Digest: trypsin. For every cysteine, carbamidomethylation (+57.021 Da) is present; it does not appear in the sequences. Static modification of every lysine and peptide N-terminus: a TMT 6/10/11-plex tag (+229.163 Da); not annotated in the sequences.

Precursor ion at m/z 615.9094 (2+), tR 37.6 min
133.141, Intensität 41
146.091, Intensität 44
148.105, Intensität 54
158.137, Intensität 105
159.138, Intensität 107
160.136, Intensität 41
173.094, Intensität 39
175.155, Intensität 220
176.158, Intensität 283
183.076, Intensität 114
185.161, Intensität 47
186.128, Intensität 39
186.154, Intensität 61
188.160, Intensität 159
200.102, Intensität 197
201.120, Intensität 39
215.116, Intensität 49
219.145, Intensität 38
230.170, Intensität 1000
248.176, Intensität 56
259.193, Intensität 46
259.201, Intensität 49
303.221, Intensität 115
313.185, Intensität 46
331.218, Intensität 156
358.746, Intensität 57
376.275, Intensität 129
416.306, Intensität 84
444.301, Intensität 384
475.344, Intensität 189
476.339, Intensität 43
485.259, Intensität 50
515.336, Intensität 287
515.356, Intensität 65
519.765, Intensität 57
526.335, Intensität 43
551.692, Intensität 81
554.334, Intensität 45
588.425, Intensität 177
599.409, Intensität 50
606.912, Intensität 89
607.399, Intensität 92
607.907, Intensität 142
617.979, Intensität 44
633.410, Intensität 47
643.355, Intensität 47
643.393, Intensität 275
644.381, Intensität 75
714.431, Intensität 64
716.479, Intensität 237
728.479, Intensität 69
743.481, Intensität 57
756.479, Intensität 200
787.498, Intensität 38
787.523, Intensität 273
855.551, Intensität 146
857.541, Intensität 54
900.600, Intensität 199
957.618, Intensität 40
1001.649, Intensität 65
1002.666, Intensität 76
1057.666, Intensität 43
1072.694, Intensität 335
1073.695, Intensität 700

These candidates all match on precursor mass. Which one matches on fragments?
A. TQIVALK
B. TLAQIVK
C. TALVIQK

Candidate B. Matched fragment ions of the b and y series: 4 for A, 13 for B and 7 for C.

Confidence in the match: near certain, 99%
Peak identities:
230.17 → cleaved tag
303.22 → a1
313.19 → LAQ internal
331.22 → b1
358.75 → y4++
376.28 → y1
416.31 → a2
444.30 → b2
475.34 → y2
515.34 → b3
588.43 → y3
606.91 → parent-H2O++
607.40 → parent-NH3++
643.39 → b4
716.48 → y4
756.48 → b5
787.52 → y5
855.55 → b6
900.60 → y6